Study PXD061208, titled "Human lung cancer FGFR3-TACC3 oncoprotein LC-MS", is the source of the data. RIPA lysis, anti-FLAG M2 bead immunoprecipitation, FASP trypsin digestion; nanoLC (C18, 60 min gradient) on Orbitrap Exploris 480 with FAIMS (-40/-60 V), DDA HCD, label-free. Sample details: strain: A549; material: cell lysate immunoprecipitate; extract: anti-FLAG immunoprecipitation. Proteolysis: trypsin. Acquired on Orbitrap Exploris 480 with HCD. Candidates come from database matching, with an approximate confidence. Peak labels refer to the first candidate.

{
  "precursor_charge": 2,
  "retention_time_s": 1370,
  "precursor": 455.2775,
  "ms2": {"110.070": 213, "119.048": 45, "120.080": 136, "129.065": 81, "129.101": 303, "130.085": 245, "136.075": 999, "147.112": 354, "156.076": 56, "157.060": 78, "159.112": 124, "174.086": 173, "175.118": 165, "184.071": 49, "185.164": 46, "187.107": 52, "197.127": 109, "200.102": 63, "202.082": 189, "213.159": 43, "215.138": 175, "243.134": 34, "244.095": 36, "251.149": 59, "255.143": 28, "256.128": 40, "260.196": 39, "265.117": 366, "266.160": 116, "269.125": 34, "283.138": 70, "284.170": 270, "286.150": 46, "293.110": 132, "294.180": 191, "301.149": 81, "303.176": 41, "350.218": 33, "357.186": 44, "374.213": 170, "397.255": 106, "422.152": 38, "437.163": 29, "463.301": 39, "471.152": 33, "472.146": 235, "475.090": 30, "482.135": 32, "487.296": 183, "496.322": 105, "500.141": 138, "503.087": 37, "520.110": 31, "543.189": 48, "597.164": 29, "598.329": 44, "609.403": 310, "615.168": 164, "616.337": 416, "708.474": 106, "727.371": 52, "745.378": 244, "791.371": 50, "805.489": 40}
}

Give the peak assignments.
147.112 y1 +K, 284.170 y2 +H, 397.255 y3 +I, 496.322 y4 +V, 609.403 y5 +L, 708.474 y6 +V, 202.082 b2 +NS, 301.149 b3 +V, 129.101 y1-H2O, 130.085 y1-NH3, 266.160 y2-H2O, 184.071 b2-H2O, 283.138 b3-H2O, 174.086 a2, 350.218 internal-VIH, 463.301 internal-LVIH, 110.070 immonium H

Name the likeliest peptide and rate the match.
NSVLVIHK
Match probability: 0.99

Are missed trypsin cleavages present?
There are none.